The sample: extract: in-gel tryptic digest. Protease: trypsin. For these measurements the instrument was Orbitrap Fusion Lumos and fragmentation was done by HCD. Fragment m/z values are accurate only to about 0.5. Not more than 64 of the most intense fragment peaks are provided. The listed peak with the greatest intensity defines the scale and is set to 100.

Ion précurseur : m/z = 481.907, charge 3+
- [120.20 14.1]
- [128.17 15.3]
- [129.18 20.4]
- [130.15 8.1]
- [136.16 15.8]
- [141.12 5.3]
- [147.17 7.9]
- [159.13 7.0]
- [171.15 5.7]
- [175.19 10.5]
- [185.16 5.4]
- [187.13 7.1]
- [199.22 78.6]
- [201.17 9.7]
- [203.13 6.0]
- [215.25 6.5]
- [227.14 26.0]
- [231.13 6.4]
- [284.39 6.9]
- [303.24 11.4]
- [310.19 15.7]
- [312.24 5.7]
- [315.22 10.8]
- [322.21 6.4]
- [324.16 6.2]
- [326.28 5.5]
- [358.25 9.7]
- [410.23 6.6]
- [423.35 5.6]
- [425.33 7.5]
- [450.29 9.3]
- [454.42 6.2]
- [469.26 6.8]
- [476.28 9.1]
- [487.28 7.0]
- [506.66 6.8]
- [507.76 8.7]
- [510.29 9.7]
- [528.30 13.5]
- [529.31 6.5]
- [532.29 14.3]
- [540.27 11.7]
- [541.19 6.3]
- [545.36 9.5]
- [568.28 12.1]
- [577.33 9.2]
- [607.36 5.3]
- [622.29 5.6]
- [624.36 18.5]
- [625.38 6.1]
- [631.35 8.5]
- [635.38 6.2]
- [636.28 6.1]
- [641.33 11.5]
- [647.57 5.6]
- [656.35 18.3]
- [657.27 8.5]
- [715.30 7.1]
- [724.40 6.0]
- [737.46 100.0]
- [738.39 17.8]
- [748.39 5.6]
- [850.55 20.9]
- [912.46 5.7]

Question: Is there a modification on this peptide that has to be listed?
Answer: Yes, report acetylation on the N-terminus and oxidation on M9.

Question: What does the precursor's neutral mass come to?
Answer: In daltons, 1442.699, from (m/z − 1.00728) × 3.

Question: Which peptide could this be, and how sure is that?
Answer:
* [Acetyl]-RISEQFTAM[Oxidation]FR (confidence 85%)
* something unlisted (confidence 15%)

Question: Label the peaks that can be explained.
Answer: 120.20: F immonium, 171.15: a1, 175.19: y1, 199.22: b1, 312.24: b2, 322.21: y2, 469.26: y3, 476.28: p-H2O+++, 510.29: b4-H2O, 528.30: b4, 540.27: y4, 635.38: b10++, 641.33: y5, 656.35: b5, 657.27: b5 isotope